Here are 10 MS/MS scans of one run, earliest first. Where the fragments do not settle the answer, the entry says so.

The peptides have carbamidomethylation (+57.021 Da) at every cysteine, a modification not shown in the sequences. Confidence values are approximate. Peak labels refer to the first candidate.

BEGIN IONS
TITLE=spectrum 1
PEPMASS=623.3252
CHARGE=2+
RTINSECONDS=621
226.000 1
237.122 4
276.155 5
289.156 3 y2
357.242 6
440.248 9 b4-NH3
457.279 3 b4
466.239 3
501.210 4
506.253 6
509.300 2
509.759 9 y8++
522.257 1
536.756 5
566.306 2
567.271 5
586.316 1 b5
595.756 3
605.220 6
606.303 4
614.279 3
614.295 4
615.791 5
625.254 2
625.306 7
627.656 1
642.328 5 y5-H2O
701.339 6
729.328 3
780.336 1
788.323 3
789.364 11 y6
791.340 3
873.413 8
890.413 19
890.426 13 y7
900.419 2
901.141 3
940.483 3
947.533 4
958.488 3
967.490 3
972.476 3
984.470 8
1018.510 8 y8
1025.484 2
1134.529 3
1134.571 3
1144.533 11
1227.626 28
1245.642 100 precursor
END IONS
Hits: {"LNKTEEELNR": "99%"}
Modifications: none
Molecular formula: C51H88N16O20
Specificity: one end was not made by the enzyme
Residues whose order the peaks leave open: L1-N2, E6-L8, N9-R10

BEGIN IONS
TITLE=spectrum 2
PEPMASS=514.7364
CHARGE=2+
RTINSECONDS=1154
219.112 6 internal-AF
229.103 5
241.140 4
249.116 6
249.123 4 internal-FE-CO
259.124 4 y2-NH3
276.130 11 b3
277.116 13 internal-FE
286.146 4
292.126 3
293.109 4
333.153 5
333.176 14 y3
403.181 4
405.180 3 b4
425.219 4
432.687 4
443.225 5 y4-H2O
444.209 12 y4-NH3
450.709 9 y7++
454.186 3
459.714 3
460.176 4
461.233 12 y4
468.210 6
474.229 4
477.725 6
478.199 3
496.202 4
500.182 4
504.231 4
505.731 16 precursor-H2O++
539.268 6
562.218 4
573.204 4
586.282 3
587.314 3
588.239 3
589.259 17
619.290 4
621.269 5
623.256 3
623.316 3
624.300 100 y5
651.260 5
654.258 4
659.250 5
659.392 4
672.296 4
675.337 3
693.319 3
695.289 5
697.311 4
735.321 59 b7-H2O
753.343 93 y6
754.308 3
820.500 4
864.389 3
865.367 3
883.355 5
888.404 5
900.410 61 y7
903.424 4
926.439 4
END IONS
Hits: {"GAFEYQGQ(+0.98)K": "95%"}
Modifications: deamidation on Q8
Molecular formula: C46H65N11O16
Residues whose order the peaks leave open: G1-A2, G7-K9

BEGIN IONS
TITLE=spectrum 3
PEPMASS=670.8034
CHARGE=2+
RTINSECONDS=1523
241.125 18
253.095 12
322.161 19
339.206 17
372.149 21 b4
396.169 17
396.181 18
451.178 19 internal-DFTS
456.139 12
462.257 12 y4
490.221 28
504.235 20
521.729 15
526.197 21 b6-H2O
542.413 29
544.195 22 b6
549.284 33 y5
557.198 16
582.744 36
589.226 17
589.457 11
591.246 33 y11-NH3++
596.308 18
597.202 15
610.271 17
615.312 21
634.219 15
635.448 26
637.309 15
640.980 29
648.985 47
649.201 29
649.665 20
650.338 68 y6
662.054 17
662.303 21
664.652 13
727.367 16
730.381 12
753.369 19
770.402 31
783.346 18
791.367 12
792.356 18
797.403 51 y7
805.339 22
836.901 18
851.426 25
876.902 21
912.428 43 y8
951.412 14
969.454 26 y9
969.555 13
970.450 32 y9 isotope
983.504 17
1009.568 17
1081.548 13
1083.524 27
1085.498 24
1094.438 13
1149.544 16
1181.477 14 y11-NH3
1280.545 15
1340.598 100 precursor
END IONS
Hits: {"AANN(+0.98)GDFTSDVTK": "75%", "AAN(+0.98)NGDFTSDVTK": "25%"}
These differ only in where the modification sits.

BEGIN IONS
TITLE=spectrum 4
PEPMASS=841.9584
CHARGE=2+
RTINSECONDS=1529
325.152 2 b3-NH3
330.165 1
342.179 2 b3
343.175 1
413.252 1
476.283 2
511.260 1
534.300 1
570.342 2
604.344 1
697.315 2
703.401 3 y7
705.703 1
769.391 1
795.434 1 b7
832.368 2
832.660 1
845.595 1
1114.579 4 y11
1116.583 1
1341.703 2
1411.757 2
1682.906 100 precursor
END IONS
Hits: {"VQNVKPENAVQ(+0.98)TVGAK": "50%"}

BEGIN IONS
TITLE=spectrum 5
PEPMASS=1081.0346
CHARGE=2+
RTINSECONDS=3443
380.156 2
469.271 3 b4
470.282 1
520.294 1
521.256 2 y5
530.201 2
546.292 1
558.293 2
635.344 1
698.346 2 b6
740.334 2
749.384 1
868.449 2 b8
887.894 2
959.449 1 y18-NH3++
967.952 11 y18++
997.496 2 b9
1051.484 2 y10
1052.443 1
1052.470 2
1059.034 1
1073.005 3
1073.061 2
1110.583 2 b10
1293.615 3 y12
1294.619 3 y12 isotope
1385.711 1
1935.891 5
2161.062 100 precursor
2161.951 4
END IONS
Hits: {"LINQNN(+0.98)GIEISSQDLSTGEK": "75%", "LINQN(+0.98)NGIEISSQDLSTGEK": "10%"}
These differ only in where the modification sits.

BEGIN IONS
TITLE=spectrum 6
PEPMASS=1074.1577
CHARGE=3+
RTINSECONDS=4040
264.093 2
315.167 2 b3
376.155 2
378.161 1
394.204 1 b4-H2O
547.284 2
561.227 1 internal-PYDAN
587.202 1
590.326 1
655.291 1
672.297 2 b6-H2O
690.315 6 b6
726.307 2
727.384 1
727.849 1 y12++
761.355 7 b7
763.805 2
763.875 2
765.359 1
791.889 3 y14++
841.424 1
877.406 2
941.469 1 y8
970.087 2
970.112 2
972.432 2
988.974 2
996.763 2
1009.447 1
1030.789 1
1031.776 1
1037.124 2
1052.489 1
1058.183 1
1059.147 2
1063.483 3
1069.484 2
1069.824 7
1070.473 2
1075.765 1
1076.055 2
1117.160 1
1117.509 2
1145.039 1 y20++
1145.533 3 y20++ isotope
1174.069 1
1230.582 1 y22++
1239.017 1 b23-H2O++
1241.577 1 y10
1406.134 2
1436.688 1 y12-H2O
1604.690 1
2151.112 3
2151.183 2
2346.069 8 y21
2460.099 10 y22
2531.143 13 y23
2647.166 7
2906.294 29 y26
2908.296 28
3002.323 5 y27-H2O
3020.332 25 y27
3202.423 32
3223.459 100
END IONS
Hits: {"LSNPYDANGGEEDYLGANVYHTNPYFATK": "90%"}
Modifications: none
Molecular formula: C144H202N36O49
Specificity: one end was not made by the enzyme
Residues whose order the peaks leave open: L1-S2, P4-D6, G10-L15, G16-A17, N18-V19, Y20-H21, T22-K29

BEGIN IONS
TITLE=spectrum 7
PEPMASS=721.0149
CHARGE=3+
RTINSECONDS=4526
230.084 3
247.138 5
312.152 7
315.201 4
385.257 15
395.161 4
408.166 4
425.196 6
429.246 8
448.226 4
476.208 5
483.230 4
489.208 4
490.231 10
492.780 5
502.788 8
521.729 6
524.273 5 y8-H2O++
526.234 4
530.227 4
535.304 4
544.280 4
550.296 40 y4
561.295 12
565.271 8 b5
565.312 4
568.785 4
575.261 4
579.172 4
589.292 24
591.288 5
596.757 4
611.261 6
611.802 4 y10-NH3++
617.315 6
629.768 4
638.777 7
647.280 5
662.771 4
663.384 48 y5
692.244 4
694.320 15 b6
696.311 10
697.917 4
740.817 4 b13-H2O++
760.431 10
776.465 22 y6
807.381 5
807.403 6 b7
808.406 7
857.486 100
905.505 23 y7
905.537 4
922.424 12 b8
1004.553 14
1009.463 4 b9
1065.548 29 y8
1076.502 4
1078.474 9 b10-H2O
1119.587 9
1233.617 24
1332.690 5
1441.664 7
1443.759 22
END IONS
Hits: {"N(+0.98)IHQAEIDSSCELIDFLR": "75%", "NIHQ(+0.98)AEIDSSCELIDFLR": "20%"}
These differ only in where the modification sits.

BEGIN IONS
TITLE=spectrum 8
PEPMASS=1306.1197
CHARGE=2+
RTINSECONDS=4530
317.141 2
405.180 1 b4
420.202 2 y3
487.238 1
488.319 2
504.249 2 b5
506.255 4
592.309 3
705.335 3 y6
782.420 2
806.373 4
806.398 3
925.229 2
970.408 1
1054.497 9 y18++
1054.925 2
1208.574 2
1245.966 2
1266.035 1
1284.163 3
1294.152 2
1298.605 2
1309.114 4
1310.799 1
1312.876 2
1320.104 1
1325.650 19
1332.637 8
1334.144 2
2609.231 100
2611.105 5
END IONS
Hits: {"MTTAVPWQSQNYGDLITN(+0.98)GINMR": "55%"}

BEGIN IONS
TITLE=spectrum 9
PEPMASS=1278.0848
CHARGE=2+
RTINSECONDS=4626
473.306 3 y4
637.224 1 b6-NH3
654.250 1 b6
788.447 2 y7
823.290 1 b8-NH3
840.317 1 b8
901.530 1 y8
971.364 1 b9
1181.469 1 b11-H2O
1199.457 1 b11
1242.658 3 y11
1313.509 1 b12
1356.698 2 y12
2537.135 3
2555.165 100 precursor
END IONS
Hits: {"GFDYGNN(+0.98)AMDINPEDIESVNVLK": "75%", "GFDYGN(+0.98)NAMDINPEDIESVNVLK": "5%"}
These differ only in where the modification sits.

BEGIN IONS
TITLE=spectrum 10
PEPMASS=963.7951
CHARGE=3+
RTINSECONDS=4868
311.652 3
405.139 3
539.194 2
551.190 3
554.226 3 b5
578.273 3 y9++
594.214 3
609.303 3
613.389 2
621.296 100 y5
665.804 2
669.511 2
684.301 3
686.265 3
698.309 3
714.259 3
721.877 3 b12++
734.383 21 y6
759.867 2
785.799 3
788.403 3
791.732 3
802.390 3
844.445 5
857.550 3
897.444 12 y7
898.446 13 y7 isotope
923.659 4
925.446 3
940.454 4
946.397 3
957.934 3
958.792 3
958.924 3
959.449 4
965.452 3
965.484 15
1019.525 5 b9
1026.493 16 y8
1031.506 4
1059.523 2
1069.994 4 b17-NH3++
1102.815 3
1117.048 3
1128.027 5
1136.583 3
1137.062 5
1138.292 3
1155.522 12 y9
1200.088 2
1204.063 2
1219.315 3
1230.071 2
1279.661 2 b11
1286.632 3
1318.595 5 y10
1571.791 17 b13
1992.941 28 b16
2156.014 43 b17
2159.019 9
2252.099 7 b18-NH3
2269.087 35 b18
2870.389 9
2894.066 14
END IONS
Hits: {"GDSFFVRPIFLYEYEEYLPGEYR": "90%"}
Modifications: none
Molecular formula: C139H189N29O39
Specificity: one end was not made by the enzyme
Residues whose order the peaks leave open: G1-F5, V6-I9, F10-L11, P19-R23

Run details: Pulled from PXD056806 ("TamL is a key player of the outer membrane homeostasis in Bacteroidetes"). Taxonomy: Flavobacterium johnsoniae. Sample details: medium: CYE medium. Proteins were subjected to digestion with trypsin. The instrument was timsTOF Pro.